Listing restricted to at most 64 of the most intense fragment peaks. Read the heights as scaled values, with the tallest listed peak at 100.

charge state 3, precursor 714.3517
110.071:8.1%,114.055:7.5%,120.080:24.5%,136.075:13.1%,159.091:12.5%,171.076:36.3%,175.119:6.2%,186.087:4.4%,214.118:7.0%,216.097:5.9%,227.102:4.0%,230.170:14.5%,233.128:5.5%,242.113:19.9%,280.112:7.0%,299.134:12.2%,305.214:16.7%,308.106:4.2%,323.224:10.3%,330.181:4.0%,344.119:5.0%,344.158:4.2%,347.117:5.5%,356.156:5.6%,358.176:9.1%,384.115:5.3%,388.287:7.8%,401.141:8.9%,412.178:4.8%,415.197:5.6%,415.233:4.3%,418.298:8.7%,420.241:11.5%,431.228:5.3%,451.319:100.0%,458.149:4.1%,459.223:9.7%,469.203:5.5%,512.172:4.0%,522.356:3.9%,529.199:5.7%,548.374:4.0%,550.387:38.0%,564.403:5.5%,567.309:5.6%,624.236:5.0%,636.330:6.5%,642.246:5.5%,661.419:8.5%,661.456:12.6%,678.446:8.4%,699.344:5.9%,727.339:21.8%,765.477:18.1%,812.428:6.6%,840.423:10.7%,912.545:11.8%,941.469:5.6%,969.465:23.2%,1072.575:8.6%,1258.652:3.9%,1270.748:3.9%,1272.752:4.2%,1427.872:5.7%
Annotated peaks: y1 at 451.319, y2 at 550.387, b2 at 171.076, imm(F) at 120.080, b3 at 242.113, y4 at 765.477, cleaved tag at 305.214, imm(W) at 159.091, b4 at 299.134, y5 at 912.545, y6 at 1072.575, y3-NH3 at 661.419, y3 at 678.446, b1 at 114.055, a3 at 214.118, int. C(+57.02)F-CO at 280.112, int. SQ at 216.097, b5 at 356.156, y14-H2O²⁺ at 941.469, int. WC(+57.02) at 347.117, b8 at 642.246, int. GGND at 344.119, b8-H2O at 624.236, int. GAG at 186.087, int. C(+57.02)F at 308.106, y7 at 1258.652
Proposed peptide: (+42.01)-AGAGGGNDIQWC(+57.02)FSQVK(+304.21)
Certainty: firm, 99%
Chemical formula: C87[13C]7H142N24[15N]2O29S | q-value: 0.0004 | Taxon: Mus musculus

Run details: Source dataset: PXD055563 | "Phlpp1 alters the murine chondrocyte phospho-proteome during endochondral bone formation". The sample material stems from Mus musculus. Protease used: trypsin. These spectra were measured on Orbitrap Fusion Lumos.